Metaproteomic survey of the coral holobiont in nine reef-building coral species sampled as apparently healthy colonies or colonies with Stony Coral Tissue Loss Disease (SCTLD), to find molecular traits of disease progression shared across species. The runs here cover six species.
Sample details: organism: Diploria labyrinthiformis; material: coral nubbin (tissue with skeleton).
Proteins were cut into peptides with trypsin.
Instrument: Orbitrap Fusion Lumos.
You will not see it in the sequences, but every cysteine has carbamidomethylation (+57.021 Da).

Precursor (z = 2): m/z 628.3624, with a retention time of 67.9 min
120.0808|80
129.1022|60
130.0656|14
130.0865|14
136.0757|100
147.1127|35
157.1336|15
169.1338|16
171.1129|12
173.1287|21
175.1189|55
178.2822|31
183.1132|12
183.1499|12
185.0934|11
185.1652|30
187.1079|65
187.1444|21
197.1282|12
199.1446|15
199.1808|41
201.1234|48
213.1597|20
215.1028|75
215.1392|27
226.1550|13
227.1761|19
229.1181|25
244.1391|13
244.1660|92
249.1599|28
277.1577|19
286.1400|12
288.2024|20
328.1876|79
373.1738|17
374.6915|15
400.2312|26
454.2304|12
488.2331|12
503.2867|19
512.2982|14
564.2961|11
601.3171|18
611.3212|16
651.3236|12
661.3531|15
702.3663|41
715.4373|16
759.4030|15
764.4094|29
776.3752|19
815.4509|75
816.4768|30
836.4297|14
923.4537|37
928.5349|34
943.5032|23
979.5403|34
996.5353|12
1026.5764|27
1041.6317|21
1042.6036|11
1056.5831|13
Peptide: DVLILTLEDPK - firm
Mods: none
Molecular formula: C57H98N12O19
Theoretical neutral mass: 1254.7071 Da
Error: +2.5 ppm
Intensity explained: 34%
Backbone bonds with an ion: 8 of 10
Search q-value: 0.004
Neutral mass: 1254.710 Da
Residues whose order the peaks leave open: D1-V2, E8-D9
Peak identities: 129.10 (y1-H2O) | 130.09 (y1-NH3) | 147.11 (y1) | 187.11 (a2) | 215.10 (b2) | 226.16 (y2-H2O) | 244.17 (y2) | 328.19 (b3) | 488.23 (y4) | 601.32 (y5) | 702.37 (y6) | 815.45 (y7) | 928.53 (y8)